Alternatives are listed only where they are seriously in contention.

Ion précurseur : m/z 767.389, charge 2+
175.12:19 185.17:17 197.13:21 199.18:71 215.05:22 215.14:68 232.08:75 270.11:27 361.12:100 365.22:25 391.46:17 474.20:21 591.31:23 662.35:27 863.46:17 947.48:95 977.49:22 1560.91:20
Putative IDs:
1. AC[Carbamidomethyl]EILGIDAPEFAK | good, 90%
PTMs: carbamidomethylation on C2 | Calculated monoisotopic mass: 1532.7545 Da | Share of listed intensity explained: 53% | Bonds covered: 7 of 13 | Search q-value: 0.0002 | Organism: Sordaria macrospora
Labelled peaks: 232.08 is b2; 361.12 is b3; 365.22 is y3; 474.20 is b4; 591.31 is y5; 662.35 is y6; 947.48 is y9

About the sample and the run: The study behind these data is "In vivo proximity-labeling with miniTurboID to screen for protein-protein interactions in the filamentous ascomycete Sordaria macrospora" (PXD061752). Sample: Sordaria macrospora. The digestion used trypsin. For these measurements the instrument was Q Exactive HF. Note that fragments of known charge are reported as if singly charged.